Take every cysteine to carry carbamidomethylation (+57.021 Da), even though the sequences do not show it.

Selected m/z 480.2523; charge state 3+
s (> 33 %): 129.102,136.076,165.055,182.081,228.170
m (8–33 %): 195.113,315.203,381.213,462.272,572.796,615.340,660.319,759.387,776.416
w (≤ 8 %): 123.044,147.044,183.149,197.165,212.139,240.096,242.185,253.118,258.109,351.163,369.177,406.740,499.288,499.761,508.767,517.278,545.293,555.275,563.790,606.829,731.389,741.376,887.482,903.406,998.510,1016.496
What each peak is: y1 = 182.08 | b2 = 242.19 | b5 = 545.29 | b6 = 660.32 | b7 = 759.39 | b8 = 887.48 | b9^2+ = 508.77 | b10^2+ = 572.80 | y6-H2O^2+ = 381.21 | b7-H2O = 741.38 | b9-H2O = 998.51 | b9-H2O^2+ = 499.76 | b10-H2O^2+ = 563.79 | a7 = 731.39 | KEQI internal = 499.29 | immonium Y = 136.08
Candidate sequences: {"KLTSDDVKEQIY": 0.99}
Modifications: none; Theoretical neutral mass: 1437.7351 Da; Error: -0.0 ppm; Intensity explained: 40%; Cleavages seen: 8 of 11; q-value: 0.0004; Organism: Homo sapiens; Neutral mass: 1437.735 Da; Stretches of unproven order: K1-L2, T3-D5

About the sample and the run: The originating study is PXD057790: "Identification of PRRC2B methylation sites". The specimen is from Homo sapiens. The study asks whether arginines in the RG-rich regions of the human RNA-binding protein PRRC2B are methylated. HA-tagged PRRC2B was immunoprecipitated from transfected HEK 293T cells, digested with chymotrypsin and analysed by LC-MS/MS to map methylated arginines. Sample conditions: strain: HEK 293T; extract: chymotrypsin digest. Digestion was done with chymotrypsin. Instrument and fragmentation method: Q Exactive, HCD.